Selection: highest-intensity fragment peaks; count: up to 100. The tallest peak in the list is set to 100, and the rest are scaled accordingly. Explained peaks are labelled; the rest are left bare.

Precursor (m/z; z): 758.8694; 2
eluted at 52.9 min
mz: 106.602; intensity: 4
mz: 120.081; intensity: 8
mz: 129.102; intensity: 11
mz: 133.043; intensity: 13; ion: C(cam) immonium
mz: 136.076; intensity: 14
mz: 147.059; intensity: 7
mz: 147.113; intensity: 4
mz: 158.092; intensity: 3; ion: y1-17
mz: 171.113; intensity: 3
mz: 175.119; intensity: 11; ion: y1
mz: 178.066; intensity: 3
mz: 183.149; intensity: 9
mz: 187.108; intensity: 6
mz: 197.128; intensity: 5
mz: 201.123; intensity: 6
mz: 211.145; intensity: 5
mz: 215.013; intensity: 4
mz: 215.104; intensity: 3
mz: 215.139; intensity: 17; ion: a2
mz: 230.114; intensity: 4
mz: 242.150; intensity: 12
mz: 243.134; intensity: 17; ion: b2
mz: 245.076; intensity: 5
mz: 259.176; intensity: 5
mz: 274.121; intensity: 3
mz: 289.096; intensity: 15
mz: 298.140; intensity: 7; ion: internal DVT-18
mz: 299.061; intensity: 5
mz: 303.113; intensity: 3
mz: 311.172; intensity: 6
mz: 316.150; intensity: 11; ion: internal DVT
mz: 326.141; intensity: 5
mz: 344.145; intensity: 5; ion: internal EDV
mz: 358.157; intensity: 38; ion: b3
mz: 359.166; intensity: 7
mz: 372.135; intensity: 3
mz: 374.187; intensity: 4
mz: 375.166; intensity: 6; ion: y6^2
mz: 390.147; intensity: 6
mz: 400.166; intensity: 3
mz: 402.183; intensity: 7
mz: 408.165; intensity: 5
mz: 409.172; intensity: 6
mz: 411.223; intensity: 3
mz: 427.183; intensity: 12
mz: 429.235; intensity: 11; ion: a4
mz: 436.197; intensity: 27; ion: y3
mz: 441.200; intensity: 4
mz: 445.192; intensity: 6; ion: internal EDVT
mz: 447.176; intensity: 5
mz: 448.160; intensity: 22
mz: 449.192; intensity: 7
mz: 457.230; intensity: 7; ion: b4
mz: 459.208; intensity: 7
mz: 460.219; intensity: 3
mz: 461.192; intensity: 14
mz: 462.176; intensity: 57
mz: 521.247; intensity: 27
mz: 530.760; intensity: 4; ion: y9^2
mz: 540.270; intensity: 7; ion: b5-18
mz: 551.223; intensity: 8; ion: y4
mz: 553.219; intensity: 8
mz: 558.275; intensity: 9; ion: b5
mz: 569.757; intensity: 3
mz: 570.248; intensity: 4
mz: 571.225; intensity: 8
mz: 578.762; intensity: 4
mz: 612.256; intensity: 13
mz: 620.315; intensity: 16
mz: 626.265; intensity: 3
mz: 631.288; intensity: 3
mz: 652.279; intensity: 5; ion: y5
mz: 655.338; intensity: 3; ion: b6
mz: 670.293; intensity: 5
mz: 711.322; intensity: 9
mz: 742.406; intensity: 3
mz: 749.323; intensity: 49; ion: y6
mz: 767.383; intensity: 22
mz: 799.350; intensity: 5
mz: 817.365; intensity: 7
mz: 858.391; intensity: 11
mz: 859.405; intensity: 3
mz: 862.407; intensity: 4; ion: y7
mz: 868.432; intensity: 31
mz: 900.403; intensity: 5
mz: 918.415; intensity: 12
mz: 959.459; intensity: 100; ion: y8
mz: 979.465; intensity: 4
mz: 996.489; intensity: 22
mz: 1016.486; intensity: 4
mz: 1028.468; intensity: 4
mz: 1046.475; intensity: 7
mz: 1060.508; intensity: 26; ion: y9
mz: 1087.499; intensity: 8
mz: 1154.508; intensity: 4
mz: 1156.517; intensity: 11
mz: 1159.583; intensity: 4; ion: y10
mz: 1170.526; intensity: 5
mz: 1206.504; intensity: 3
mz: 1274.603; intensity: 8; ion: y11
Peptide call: IEDVTPIPTDC(cam)TR (99%)
Theoretical neutral mass: 1515.7239 Da | Precursor mass error: +0.2 ppm | Bonds covered: 10 of 12 | Protein: 40S ribosomal protein S14 (Esi_0035_0030, D7FYS4) | Position in protein: 129-141 | Organism: Ectocarpus siliculosus | Residues whose order the peaks leave open: I1-E2, C11-T12

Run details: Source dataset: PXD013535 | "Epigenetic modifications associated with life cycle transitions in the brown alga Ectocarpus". Source organism: Ectocarpus siliculosus. Sample conditions: strain: Ec32; material: histones from isolated nuclei; extract: acid-extracted histones, SDS-PAGE gel band, protease digest. The sample was digested using trypsin. MS instrument: Q Exactive HF-X | fragmentation: HCD.